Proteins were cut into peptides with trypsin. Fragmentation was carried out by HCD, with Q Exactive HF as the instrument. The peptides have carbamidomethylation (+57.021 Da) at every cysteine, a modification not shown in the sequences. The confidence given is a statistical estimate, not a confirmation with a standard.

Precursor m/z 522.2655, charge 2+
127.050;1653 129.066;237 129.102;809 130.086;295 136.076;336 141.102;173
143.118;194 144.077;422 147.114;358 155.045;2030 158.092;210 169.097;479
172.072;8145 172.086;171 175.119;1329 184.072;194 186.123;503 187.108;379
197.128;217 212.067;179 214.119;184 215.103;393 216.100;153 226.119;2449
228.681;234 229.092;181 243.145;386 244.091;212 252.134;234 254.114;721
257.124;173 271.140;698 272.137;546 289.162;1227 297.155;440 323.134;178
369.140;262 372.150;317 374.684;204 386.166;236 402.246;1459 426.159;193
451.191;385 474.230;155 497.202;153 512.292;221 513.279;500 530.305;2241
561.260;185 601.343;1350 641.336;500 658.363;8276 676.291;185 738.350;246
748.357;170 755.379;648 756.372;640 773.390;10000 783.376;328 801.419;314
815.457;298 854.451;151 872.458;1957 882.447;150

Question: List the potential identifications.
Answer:
#1 GNVDGAQINR - secure

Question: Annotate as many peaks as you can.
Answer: 129.066 internal GA | 144.077 a_2 | 155.045 b_2-NH3 | 158.092 y_1-NH3 | 172.072 b_2 | 175.119 y_1 | 186.123 internal NV-CO | 187.108 internal VD-CO | 214.119 internal NV | 215.103 internal VD | 243.145 a_3 | 244.091 internal DGA | 254.114 b_3-NH3 | 257.124 internal GAQ | 271.140 b_3 | 272.137 y_2-NH3 | 289.162 y_2 | 369.140 b_4-NH3 | 372.150 internal DGAQ | 386.166 b_4 | 402.246 y_3 | 426.159 b_5-NH3 | 497.202 b_6-NH3 | 512.292 y_4-H2O | 513.279 y_4-NH3 | 530.305 y_4 | 601.343 y_5 | 641.336 y_6-NH3 | 658.363 y_6 | 773.390 y_7 | 854.451 y_8-H2O | 872.458 y_8

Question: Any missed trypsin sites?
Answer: None present.